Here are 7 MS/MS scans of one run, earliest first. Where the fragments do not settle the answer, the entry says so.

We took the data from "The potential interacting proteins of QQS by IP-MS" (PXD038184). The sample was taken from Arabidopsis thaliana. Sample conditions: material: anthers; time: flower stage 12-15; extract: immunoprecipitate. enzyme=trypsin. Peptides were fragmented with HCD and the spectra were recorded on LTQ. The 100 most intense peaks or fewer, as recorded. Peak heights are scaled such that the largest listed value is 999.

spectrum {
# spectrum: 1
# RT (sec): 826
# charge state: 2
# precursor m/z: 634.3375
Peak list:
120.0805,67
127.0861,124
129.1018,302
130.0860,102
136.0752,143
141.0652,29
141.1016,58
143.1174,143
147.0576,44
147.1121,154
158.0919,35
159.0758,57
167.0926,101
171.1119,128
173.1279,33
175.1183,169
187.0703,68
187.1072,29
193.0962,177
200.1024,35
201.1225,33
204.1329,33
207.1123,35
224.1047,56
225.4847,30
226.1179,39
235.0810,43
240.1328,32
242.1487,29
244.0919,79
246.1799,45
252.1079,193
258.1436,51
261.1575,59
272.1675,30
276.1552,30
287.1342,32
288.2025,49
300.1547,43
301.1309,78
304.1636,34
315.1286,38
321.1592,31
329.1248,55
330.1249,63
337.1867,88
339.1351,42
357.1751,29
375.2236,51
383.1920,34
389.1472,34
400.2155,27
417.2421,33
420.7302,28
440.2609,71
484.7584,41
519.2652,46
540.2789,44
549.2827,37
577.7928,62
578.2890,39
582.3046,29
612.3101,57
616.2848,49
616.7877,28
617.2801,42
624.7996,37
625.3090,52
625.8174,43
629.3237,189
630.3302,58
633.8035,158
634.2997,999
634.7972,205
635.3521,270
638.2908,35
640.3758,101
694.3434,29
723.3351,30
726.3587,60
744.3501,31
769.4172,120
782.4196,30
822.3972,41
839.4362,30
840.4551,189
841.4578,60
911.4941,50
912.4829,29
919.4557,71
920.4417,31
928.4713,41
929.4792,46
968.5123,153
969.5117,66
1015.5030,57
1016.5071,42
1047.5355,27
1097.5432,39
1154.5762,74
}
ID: LGEGAAESLH(+57.02)VK (confidence 0.90)
Mods: carbamidomethylation on H10 | Precursor error: +2.9 ppm | Cleavages seen: 10 of 11 | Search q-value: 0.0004 | Protein's organism: Arabidopsis thaliana | Observed mass: 1266.660 Da
Fragment assignments:
129.10	y1-18
130.09	y1-17
143.12	a2
147.11	y1
171.11	b2
200.10	int. GAA
244.09	int. GEG
246.18	y2
300.15	b3
315.13	int. GEGA
357.18	b4
420.73	y7^2
440.26	y3
484.76	y9^2
540.28	y10-18^2
549.28	y10^2
577.79	y11^2
578.29	y11^2+i
640.38	y5
769.42	y6
840.46	y7
841.46	y7+i
911.49	y8
968.51	y9
969.51	y9+i
1154.58	y11

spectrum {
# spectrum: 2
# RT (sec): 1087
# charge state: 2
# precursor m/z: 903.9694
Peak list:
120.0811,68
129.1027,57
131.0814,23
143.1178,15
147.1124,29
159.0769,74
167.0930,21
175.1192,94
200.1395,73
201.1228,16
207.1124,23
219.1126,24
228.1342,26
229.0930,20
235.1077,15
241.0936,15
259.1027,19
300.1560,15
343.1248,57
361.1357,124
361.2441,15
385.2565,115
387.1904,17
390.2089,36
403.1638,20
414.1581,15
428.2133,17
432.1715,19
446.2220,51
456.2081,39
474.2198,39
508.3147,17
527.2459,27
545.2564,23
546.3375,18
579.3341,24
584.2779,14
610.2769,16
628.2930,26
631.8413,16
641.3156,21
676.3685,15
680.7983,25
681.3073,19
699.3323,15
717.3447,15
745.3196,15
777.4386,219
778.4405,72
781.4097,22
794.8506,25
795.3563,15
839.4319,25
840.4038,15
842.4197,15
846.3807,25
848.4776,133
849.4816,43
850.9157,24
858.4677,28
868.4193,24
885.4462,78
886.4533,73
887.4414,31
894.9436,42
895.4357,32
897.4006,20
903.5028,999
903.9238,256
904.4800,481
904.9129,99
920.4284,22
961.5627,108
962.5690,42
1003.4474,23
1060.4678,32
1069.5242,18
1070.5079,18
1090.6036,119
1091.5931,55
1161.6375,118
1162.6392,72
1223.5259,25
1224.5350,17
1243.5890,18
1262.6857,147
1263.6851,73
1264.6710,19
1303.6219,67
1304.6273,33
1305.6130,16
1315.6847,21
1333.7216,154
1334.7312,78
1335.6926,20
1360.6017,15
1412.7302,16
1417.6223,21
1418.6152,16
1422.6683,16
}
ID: SASDIATAELAPTH(+57.02)PIR (confidence 0.90)
Mods: carbamidomethylation on H14 | Precursor error: -1.6 ppm | Cleavages seen: 13 of 16 | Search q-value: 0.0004 | Observed mass: 1805.924 Da
Fragment assignments:
131.08	a2
159.08	b2
175.12	y1
300.16	int. DIA
343.12	b4-18
361.14	b4
385.26	y3
387.19	int. ASDI
446.22	a5
456.21	b5-18
474.22	b5
527.25	b6-18
545.26	b6
579.33	y4
628.29	b7-18
631.84	y11^2
699.33	b8-18
717.34	b8
777.44	y6
778.44	y6+i
781.41	y14^2
846.38	b9
848.48	y7
849.48	y7+i
961.56	y8
962.57	y8+i
1090.60	y9
1161.64	y10
1162.64	y10+i
1262.69	y11
1263.69	y11+i
1333.72	y12
1334.73	y12+i
1422.67	b14

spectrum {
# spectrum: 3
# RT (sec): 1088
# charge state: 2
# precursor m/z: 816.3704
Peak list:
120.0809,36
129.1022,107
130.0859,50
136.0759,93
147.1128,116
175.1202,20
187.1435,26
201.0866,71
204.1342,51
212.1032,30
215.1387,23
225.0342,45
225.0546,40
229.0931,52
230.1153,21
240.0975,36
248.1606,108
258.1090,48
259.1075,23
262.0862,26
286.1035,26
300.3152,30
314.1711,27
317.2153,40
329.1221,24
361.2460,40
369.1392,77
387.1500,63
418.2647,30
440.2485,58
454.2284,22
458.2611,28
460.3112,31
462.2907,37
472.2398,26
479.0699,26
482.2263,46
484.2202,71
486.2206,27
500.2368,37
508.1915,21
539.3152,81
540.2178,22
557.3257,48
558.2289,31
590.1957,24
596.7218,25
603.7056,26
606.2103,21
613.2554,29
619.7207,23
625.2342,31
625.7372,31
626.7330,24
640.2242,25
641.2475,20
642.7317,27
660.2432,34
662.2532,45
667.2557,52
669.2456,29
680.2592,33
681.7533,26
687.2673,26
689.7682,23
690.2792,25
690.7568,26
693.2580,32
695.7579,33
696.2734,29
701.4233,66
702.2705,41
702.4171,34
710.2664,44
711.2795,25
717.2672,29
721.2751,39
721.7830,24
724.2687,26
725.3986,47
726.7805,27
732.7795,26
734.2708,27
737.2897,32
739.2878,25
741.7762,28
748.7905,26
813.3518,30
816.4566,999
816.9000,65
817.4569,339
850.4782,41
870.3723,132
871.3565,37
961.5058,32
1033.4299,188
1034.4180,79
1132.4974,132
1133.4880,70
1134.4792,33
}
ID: EGAEIVYGAEEC(+71.04)YK (confidence 0.75)
Observed mass: 1630.726 Da
Fragment assignments:
129.10	y1-18
130.09	y1-17
136.08	immonium Y
147.11	y1
230.12	a3
240.10	b3-18
258.11	b3
314.17	int. AEI
369.14	b4-18
387.15	b4
472.24	a5
482.23	b5-18
484.22	y3
500.24	b5
558.23	y9-17^2
613.26	y4
813.35	y6
870.37	y7
1033.43	y8
1132.50	y9

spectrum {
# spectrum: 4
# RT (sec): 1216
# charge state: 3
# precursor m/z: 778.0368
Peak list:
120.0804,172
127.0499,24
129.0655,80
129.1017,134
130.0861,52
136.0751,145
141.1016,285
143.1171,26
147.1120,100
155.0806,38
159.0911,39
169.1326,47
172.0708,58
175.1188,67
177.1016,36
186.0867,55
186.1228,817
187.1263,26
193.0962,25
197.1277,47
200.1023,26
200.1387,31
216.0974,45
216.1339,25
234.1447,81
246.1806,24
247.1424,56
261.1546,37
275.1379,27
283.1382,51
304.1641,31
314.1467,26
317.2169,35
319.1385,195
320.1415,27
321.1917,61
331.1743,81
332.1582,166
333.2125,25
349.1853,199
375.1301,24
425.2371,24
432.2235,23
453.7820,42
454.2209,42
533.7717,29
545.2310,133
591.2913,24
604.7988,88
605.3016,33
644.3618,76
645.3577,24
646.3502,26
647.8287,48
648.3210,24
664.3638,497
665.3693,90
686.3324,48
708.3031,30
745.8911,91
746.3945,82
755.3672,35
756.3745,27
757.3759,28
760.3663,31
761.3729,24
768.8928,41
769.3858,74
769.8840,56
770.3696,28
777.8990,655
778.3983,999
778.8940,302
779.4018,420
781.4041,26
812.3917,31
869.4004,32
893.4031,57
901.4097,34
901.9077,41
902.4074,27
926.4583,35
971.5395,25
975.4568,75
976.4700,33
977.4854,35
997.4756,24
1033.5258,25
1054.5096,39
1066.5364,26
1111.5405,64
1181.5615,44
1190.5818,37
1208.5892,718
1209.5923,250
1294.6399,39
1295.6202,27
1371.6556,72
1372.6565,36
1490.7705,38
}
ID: NGFLVADM(+15.99)SSNFC(+57.02)SK(+14.02)PVDVSK (confidence 0.85)
Mods: oxidation on M8, carbamidomethylation on C13 and methylation on K15 | Precursor error: +0.5 ppm | Cleavages seen: 11 of 20 | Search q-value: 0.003 | Observed mass: 2331.089 Da
Fragment assignments:
120.08	immonium F
129.10	y1-18
130.09	y1-17
147.11	y1
172.07	b2
216.13	y2-18
234.14	y2
319.14	b3
320.14	b3+i
333.21	y3
432.22	b4
644.36	y6
647.83	y11^2
893.40	b16^2
901.41	y16^2
901.91	y16^2+i
902.41	y16^2+2i
1033.53	y9
1294.64	y11

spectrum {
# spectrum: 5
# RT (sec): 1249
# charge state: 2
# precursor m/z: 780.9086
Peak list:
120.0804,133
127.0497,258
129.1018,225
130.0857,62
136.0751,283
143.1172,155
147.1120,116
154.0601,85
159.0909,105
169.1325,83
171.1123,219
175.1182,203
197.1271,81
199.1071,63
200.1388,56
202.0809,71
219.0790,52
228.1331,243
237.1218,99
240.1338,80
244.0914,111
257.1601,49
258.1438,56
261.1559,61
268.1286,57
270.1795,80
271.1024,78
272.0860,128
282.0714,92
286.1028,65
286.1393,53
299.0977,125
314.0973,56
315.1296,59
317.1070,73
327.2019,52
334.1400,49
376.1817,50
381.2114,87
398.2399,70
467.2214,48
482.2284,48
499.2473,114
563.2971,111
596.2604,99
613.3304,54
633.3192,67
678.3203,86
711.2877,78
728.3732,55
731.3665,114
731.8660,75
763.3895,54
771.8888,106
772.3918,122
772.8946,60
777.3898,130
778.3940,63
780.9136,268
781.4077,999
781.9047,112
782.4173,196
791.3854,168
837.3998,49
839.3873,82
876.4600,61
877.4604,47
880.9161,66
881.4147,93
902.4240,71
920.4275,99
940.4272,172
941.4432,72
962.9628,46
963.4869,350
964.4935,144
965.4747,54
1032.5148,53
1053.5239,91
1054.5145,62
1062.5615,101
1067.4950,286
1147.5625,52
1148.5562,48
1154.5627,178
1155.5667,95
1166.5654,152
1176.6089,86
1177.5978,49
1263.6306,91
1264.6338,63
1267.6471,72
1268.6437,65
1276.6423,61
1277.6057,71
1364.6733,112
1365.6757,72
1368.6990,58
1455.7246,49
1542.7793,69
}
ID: VPTSNVSVVDLTC(+71.04)R (confidence 0.70)
Observed mass: 1559.803 Da
Fragment assignments:
169.13	a2
175.12	y1
197.13	b2
268.13	int. PTS-18
270.18	a3
286.14	int. PTS
482.23	b5-17
499.25	b5
563.30	y4
678.32	y5
731.37	y13^2
731.87	y13^2+i
771.89	precursor-18^2
772.39	precursor-17^2
772.89	precursor-17^2+i
777.39	y6
778.39	y6+i
876.46	y7
877.46	y7+i
963.49	y8
964.49	y8+i
1062.56	y9
1176.61	y10
1263.63	y11
1264.63	y11+i
1364.67	y12
1365.68	y12+i
1368.70	b13-18

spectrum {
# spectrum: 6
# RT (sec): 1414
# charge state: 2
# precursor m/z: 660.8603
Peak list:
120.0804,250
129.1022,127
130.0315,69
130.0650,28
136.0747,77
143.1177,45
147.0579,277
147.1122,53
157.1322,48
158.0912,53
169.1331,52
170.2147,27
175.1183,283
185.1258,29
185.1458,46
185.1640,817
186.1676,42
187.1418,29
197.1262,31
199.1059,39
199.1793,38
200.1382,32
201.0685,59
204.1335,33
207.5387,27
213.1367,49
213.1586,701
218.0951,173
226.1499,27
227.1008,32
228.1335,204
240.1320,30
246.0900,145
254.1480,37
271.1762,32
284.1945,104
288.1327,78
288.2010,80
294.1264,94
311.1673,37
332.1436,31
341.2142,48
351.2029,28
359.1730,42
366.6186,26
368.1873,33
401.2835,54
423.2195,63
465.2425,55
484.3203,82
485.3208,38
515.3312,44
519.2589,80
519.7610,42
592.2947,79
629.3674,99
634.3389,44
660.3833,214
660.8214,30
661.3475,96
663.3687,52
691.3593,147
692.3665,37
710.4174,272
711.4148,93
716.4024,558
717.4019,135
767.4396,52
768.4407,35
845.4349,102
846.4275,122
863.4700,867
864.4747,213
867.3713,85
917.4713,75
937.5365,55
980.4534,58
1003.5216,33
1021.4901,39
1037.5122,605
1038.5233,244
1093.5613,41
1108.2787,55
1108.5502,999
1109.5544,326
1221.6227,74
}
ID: VLAC(+71.04)FSNNLLR (confidence 0.90)
Mods: propionamide on C4 | Precursor error: +3.1 ppm | Cleavages seen: 10 of 10 | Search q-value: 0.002 | Observed mass: 1319.706 Da
Fragment assignments:
120.08	immonium F
157.13	int. LA-28
158.09	y1-17
175.12	y1
185.13	int. LA
185.16	a2
186.17	a2+i
200.14	int. NL-28
213.16	b2
218.10	int. AC(+71.04)-28
228.13	int. NL
246.09	int. AC(+71.04)
271.18	y2-17
284.19	b3
288.20	y2
341.21	int. NLL
359.17	int. LAC(+71.04)
401.28	y3
515.33	y4
519.26	y8^2
519.76	y8^2+i
629.37	y5
716.40	y6
717.40	y6+i
863.47	y7
864.47	y7+i
1037.51	y8
1038.52	y8+i
1108.55	y9
1109.55	y9+i
1221.62	y10

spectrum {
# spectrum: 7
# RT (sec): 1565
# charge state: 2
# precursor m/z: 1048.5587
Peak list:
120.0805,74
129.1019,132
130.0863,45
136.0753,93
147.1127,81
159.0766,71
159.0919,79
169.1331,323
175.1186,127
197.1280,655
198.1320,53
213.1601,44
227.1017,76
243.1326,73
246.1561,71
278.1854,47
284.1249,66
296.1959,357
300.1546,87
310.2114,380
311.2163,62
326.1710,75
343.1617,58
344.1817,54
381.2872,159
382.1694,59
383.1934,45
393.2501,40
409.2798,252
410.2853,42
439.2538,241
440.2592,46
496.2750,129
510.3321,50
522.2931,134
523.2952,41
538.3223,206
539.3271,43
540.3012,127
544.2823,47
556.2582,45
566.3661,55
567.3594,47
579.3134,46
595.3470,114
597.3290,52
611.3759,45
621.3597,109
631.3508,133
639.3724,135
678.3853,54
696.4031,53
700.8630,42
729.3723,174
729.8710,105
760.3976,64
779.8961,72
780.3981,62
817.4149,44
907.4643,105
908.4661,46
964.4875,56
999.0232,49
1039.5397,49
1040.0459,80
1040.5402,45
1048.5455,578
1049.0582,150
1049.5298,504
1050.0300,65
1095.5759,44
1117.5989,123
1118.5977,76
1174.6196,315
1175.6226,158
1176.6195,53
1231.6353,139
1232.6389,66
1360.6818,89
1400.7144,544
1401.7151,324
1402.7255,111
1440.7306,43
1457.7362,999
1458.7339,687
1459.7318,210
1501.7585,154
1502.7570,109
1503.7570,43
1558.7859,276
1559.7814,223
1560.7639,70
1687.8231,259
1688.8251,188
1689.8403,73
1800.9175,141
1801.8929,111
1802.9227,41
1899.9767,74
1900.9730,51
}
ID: VPVLETPE(+57.02)GPIFESNAIAR (confidence 0.40) / VPVLETPEGPIFE(+57.02)SNAIAR (confidence 0.35)
Observed mass: 2095.103 Da
Fragment assignments, taking the likeliest candidate:
120.08	immonium F
169.13	a2
175.12	y1
197.13	b2
198.13	b2+i
213.16	int. VL
243.13	int. LE
246.16	y2
278.19	b3-18
284.12	int. PE(+57.02)
296.20	b3
310.21	int. PVL
311.22	int. PVL+i
326.17	int. LET-18
344.18	int. LET
381.29	a4
409.28	b4
410.29	b4+i
439.25	int. PVLE
440.26	int. PVLE+i
538.32	b5
539.33	b5+i
540.30	int. PVLET
611.38	a6
621.36	b6-18
631.35	y6
639.37	b6
729.37	y13^2
729.87	y13^2+i
760.40	y7
779.90	y14^2
780.40	y14^2+i
907.46	y8
908.47	y8+i
999.02	y18^2
1039.54	precursor-18^2
1040.05	precursor-17^2
1040.54	precursor-17^2+i
1117.60	y10
1118.60	y10+i
1174.62	y11
1175.62	y11+i
1176.62	y11+2i
1360.68	y12
1457.74	y13
1458.73	y13+i
1459.73	y13+2i
1558.79	y14
1559.78	y14+i
1687.82	y15
1688.83	y15+i
1689.84	y15+2i
1800.92	y16
1899.98	y17
1900.97	y17+i